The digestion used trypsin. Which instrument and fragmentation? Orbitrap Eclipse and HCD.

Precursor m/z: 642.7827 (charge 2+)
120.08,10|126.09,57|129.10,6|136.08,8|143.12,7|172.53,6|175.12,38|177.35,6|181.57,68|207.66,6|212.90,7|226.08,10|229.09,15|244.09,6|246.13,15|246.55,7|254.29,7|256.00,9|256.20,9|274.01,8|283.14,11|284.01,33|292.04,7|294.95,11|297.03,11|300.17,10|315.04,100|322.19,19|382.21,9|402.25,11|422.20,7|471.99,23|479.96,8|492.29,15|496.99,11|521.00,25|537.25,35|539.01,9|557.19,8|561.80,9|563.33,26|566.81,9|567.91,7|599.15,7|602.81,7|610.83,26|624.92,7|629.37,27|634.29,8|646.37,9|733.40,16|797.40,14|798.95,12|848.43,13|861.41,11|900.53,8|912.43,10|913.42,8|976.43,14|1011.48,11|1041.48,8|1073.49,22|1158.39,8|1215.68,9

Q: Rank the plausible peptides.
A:
  ENEDSM(+15.99)AK(+42.01)FR (confidence 0.99)

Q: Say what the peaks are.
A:
- immonium F, 120.08
- immonium K(ac)-NH3, 126.09
- immonium K(ac), 143.12
- y1, 175.12
- b2-H2O, 226.08
- b2, 244.09
- y2, 322.19
- y3, 492.29
- b5-H2O, 557.19
- y4, 563.33
- y5-CH4SO, 646.37
- y6-CH4SO, 733.40
- y6, 797.40
- y7-CH4SO, 848.43
- y7, 912.43
- y8, 1041.48

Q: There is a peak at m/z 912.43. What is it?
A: The ion at m/z 912.43 is y7, corresponding to the last 7 residues (DSMAKFR), charge 1+.